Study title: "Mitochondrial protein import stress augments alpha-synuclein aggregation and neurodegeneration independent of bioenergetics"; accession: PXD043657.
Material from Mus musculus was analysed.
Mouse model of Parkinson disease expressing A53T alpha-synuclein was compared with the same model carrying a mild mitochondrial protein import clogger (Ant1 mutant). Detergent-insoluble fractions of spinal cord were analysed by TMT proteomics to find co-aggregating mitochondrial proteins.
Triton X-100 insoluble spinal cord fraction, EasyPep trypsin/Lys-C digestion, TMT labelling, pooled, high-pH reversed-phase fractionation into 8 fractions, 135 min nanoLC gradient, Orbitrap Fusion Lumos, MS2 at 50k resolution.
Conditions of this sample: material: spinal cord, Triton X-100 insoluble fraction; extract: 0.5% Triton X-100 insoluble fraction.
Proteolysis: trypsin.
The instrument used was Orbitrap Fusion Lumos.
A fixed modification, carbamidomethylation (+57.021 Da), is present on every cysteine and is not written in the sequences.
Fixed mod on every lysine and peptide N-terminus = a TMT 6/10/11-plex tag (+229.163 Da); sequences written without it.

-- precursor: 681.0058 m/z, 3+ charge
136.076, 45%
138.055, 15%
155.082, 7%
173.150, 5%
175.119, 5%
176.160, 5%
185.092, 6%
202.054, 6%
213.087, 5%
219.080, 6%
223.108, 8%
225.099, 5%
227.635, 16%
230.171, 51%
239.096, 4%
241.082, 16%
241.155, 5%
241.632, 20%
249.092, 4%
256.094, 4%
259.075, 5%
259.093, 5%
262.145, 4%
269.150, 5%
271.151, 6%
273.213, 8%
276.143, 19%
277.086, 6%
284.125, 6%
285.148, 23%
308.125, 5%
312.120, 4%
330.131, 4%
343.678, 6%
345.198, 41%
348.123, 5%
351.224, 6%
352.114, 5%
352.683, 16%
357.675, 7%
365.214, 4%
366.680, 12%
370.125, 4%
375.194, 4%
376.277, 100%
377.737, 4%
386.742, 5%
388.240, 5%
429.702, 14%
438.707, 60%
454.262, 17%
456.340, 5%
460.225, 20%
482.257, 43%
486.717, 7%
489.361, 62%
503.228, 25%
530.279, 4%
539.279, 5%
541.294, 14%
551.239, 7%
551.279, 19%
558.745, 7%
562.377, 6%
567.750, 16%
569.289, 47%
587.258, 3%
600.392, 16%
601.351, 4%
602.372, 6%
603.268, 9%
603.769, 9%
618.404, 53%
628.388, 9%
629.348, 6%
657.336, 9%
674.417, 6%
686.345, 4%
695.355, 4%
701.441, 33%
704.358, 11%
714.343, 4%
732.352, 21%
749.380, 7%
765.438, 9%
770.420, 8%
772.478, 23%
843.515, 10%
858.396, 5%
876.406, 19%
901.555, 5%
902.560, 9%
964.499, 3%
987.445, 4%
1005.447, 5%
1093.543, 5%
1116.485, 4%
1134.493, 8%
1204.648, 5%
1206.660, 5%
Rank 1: no confident match
Precursor neutral mass: 2039.996 Da